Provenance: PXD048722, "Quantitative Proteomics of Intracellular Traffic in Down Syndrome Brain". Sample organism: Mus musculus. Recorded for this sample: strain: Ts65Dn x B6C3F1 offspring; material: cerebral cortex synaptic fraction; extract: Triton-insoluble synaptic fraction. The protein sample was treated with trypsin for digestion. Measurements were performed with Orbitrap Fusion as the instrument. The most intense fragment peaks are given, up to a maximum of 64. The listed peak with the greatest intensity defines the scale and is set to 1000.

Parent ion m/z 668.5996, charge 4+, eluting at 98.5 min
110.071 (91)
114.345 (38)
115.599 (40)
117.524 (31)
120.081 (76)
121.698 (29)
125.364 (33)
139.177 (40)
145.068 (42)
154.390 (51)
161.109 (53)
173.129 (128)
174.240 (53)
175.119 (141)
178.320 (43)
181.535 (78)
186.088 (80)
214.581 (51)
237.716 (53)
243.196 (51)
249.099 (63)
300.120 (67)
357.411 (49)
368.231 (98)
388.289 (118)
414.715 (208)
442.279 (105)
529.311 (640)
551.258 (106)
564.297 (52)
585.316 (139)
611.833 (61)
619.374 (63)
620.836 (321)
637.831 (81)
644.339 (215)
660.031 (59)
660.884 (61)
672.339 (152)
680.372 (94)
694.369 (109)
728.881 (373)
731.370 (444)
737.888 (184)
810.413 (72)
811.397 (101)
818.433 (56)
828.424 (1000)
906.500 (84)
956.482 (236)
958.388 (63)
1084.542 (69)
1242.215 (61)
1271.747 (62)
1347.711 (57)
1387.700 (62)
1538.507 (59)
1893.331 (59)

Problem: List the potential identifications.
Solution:
* LGDQHADK(+304.21)AFSIQGAPSDSGPLR - 0.99

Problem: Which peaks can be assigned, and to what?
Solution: 110.071: imm. H; 120.081: imm. F; 175.119: y1; 186.088: internal-QG; 300.120: internal-PSD; 368.231: y3-NH3; 414.715: y8^2+; 442.279: y4; 529.311: y5; 551.258: b5; 585.316: b8^2+; 611.833: b9-H2O^2+; 619.374: internal-ADK(+304.21); 620.836: b9^2+; 644.339: y6; 694.369: b10^2+; 728.881: b11-H2O^2+; 731.370: y7; 737.888: b11^2+; 810.413: y8-H2O; 811.397: y8-NH3; 828.424: y8; 956.482: y10; 1084.542: y11

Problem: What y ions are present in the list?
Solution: y1, y4, y5, y6, y7, y8, y10 and y11.